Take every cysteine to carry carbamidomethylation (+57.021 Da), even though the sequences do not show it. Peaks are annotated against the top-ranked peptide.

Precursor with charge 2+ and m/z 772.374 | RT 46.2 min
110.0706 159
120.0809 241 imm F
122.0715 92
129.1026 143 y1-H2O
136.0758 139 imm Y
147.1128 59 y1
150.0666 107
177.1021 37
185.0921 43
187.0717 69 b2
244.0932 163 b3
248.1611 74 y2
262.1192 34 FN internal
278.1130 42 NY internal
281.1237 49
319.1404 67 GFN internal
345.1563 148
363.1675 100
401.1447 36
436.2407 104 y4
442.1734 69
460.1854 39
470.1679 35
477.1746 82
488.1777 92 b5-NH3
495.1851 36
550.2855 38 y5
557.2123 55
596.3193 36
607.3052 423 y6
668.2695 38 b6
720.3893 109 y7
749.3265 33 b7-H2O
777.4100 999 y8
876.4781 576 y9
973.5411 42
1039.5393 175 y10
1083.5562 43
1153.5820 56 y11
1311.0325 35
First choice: ADGFNYVGIGNSTTK - 99%
Chemical formula: C67H102N18O24; Backbone bonds with an ion: 12 of 14; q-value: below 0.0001; Protein: RNA helicase (G4V825); Position in protein: 45-59; Neutral mass: 1542.733 Da; Stretches of unproven order: A1-D2, S12-T13

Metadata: The sample originates from Schistosoma mansoni. Recorded for this sample: material: esophageal fragment; time: adult, 45 days after mouse infection. The proteins had been digested by trypsin.